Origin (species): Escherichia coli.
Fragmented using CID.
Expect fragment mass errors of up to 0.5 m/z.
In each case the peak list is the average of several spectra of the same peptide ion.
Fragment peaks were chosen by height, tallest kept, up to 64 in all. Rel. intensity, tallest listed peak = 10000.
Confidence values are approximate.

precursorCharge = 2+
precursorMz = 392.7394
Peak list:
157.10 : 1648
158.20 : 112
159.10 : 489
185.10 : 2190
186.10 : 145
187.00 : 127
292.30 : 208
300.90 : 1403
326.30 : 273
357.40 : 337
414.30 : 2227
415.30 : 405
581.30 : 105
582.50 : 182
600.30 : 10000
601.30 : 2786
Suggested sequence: ALWPLGK
Certainty: high
Monoisotopic mass: 783.4643 Da | Share of listed intensity explained: 95% | Backbone bonds with an ion: 4 of 6 | Protein: Phosphoenolpyruvate carboxylase (ppc, P00864) | Residues: 790-796
Peaks accounted for: 600.30 y5, 601.30 y5 13C, 414.30 y4, 185.10 b2, 157.10 a2, 300.90 y5^2+, 159.10 W immonium, 415.30 y4 13C, 357.40 y6^2+, 581.30 b5